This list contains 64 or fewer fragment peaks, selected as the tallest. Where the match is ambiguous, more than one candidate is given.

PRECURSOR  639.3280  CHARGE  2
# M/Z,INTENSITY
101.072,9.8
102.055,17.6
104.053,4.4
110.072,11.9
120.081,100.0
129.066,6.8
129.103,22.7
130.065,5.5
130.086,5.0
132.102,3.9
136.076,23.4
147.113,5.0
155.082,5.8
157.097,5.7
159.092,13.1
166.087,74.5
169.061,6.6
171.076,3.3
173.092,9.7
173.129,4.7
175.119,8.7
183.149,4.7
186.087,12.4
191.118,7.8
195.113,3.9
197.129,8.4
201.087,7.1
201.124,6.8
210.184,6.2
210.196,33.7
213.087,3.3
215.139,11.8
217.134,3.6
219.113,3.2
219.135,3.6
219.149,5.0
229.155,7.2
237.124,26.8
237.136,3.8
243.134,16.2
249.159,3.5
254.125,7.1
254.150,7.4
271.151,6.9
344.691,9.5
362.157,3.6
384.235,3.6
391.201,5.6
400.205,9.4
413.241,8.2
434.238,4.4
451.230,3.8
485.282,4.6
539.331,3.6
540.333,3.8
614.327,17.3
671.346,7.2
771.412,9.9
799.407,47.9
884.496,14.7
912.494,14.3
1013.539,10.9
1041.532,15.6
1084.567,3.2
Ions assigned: 166.087 y1+ +F; 237.124 y2+ +A; 271.151 b2+ +NR; 384.235 b3+ +L; 485.282 b4+ +T; 614.327 b5+ +E; 671.346 b6+ +G; 799.407 b7+ +Q; 400.205 b7++; 912.494 b8+ +L; 1041.532 b9+ +E; 219.113 y2-H2O+; 254.125 b2-NH3+; 391.201 b7-H2O++; 771.412 a7+; 884.496 a8+; 1013.539 a9+; 173.092 EA-CO internal; 186.087 GQ internal; 197.129 LT-H2O internal; 201.087 EA internal; 215.139 LT internal; 243.134 LE internal; 101.072 immonium Q; 102.055 immonium E; 120.081 immonium F
Match: NRLTEGQLEAF, probability 0.99
Modified residues: none | Error: +0.2 ppm | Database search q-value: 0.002 | Source protein: Uncharacterized protein (BOX15_Mlig031165g1, A0A267DNS2) | Location: 24-34 | Precursor neutral mass: 1276.641 Da | Order taken from the database: N1-R2

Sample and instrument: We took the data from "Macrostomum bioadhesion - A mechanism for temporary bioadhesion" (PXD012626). The biological source of the sample is Macrostomum lignano. Sample details: strain: DV1. Protease used: trypsin. Spectra were recorded on Q Exactive using HCD fragmentation.